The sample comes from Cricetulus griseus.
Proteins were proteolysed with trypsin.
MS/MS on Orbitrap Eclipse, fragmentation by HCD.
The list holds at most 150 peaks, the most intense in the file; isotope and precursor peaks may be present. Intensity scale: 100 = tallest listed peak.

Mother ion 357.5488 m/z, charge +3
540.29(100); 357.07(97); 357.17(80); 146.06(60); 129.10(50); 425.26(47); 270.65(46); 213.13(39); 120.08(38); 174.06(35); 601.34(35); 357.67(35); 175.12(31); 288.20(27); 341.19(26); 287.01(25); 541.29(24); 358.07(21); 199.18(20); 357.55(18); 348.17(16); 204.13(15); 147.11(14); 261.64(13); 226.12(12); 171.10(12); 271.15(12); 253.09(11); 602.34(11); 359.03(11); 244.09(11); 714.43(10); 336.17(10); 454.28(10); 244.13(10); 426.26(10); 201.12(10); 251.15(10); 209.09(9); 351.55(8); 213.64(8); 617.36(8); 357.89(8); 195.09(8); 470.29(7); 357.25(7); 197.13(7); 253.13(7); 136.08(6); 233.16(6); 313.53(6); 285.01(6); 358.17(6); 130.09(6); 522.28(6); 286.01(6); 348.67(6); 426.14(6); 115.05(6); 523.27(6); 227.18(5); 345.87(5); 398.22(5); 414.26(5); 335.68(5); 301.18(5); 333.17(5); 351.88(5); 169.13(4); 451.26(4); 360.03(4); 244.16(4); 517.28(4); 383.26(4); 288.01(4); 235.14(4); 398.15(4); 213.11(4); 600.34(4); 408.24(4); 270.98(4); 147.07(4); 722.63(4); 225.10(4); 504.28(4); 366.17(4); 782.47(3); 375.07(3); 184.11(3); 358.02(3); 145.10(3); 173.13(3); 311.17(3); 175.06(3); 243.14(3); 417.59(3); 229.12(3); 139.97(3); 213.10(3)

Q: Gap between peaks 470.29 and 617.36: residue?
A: A gap of 147.07 fits phenylalanine (F), residue mass 147.07.

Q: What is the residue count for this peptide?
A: It contains 9 residues.

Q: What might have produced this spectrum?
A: DKIIFLHGK
Est. probability: 0.99

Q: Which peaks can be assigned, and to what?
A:
147.11 y1 +K
204.13 y2 +G
341.19 y3 +H
171.10 y3²⁺
454.28 y4 +L
601.34 y5 +F
301.18 y5²⁺
714.43 y6 +I
414.26 y7²⁺ +I
244.13 b2 +DK
470.29 b4 +II
617.36 b5 +F
129.10 y1-H2O
130.09 y1-NH3
226.12 b2-H2O
600.34 b5-NH3
351.55 p-H2O³⁺
357.55 p³⁺
398.22 internal-FLH
120.08 imm. F
351.88 p-H2O³⁺ 13C
357.89 p³⁺ 13C
602.34 y5 13C

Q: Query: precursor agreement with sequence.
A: The m/z should be 357.5501 in theory, so the error is -3.6 ppm.

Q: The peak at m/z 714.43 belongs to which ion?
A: Peak at m/z 714.43, assigned y6: the last 6 residues (IFLHGK), charge 1+.

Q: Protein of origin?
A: m7GpppX diphosphatase (Dcps, G3HFJ1), residues 58 to 66.